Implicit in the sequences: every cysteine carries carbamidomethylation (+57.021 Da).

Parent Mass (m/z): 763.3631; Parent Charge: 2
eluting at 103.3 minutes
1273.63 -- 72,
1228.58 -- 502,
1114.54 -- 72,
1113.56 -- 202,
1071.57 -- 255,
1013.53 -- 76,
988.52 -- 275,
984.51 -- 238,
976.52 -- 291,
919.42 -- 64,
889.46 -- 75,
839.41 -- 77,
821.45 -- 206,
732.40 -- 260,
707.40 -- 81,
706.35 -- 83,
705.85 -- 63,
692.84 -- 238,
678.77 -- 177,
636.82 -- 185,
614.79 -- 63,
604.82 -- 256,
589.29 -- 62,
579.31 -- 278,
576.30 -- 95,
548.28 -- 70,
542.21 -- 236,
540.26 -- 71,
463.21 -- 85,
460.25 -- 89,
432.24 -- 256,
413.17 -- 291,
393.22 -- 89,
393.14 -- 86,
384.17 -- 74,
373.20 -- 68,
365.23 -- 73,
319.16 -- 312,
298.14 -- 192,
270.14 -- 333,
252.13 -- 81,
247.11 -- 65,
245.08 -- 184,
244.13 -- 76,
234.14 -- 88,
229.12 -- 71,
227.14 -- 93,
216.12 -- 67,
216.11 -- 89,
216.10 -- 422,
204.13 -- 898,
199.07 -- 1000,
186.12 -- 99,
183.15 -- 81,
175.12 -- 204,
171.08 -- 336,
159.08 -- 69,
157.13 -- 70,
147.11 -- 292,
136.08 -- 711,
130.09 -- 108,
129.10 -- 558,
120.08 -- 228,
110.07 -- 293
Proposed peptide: [+26.0157]-DGVDEYNKFIDGK [0.90]
Modified residues: an acetaldehyde adduct on the N-terminus | Mass error: +1.3 ppm | Share of listed intensity explained: 63% | Bond coverage: 12 of 12 | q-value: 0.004
Peak labels:
120.08  immonium F
129.10  y1-H2O
130.09  y1-NH3
136.08  immonium Y
147.11  y1
171.08  a2
186.12  y2-H2O
199.07  b2
204.13  y2
229.12  internal ID
245.08  internal DE
270.14  a3
298.14  b3
319.16  y3
413.17  b4
432.24  y4
542.21  b5
548.28  y9-H2O 2+
579.31  y5
614.79  y10 2+
692.84  y12 2+
707.40  y6
821.45  y7
984.51  y8
1113.56  y9
1228.58  y10

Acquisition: Digestion of the proteins employed trypsin.